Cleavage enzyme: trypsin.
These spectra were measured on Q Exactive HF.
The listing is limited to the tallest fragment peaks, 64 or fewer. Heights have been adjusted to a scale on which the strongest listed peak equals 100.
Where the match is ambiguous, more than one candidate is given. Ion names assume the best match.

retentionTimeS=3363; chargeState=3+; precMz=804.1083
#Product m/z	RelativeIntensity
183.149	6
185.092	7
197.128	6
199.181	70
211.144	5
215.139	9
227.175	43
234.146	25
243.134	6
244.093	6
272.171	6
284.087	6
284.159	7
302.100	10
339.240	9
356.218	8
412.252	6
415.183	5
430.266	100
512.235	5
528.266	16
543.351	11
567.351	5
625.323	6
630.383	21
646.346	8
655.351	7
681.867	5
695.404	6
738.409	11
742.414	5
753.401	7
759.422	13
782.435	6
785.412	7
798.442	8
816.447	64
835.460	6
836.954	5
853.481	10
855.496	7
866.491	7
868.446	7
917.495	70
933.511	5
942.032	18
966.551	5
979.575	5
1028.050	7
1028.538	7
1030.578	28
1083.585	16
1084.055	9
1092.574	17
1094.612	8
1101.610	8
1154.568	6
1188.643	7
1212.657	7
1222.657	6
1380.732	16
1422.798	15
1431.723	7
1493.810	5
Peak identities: y2 234.146, y4 430.266, y5 543.351, y6 630.383, y7 759.422, y8 816.447, y9 917.495, y10 1030.578, y11 1101.610, y12 1188.643, y14 1431.723, y16^2 836.954, y18^2 942.032, y20^2 1028.050, y21^2 1092.574, b2 227.175, b3 356.218, b5 528.266, b6 625.323, b7 738.409, b8 866.491, b9 979.575, b10 1094.612, b11 1222.657, b12^2 655.351, b13 1380.732, b14 1493.810, y4-H2O 412.252, y11-H2O 1083.585, y18-NH3^2 933.511, y21-NH3^2 1084.055, b12-H2O^2 646.346, b13-H2O^2 681.867, a2 199.181, prec-NH3^3 798.442, internal PL-CO 183.149, internal PV 197.128, internal PL 211.144, internal LT 215.139, internal LE 243.134, internal DQ 244.093, internal EGD-H2O 284.087, internal PVS 284.159, internal EGD 302.100, internal PLK 339.240, internal LEGD 415.183, internal PLKID 567.351, internal PLKIDQ 695.404
Possible identities:
1. LLEGDPLKIDQSALTGESLPVSK | high, 99%
PTMs: none | Elemental formula: C106H180N26O37 | Monoisotopic mass: 2409.3003 Da | Mass error: +1.2 ppm | Backbone bonds with an ion: 18 of 22 | Neutral mass: 2409.303 Da